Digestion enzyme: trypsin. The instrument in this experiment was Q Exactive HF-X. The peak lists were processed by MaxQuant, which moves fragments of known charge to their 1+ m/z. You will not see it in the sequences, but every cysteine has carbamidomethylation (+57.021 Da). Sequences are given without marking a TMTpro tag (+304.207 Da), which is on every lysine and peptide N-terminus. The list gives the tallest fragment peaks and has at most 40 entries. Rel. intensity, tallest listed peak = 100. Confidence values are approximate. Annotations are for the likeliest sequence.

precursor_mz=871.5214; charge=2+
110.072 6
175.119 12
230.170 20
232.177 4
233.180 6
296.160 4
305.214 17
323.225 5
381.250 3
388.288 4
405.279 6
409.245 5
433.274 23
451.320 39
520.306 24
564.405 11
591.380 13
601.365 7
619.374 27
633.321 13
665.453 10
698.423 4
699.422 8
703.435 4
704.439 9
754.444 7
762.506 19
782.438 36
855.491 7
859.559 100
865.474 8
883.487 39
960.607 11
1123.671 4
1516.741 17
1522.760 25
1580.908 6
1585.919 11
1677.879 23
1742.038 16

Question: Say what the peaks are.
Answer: 451.32: y1+; 564.41: y2+; 665.45: y3+; 762.51: y4+; 859.56: y5+; 960.61: y6+; 1123.67: y7+; 433.27: b1+; 520.31: b2+; 619.37: b3+; 782.44: b4+; 883.49: b5+; 601.37: b3-H2O+; 865.47: b5-H2O+; 405.28: a1+; 591.38: a3+; 754.44: a4+; 855.49: a5+; 1742.04: parent+; 296.16: int. TPP; 409.25: int. PPTI; 305.21: tag ion

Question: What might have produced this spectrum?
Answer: QSVYTPPTIK
Match confidence: 0.99

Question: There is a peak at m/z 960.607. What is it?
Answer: Assignment for m/z 960.607: y6+, i.e. the last 6 residues (TPPTIK), charge 1+.

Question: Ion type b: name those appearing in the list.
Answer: b1, b2, b3, b4 and b5.

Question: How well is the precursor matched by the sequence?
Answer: Using the theoretical m/z of 871.5208, one obtains an error of +0.6 ppm.

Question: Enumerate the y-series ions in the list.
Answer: y1, y2, y3, y4, y5, y6 and y7.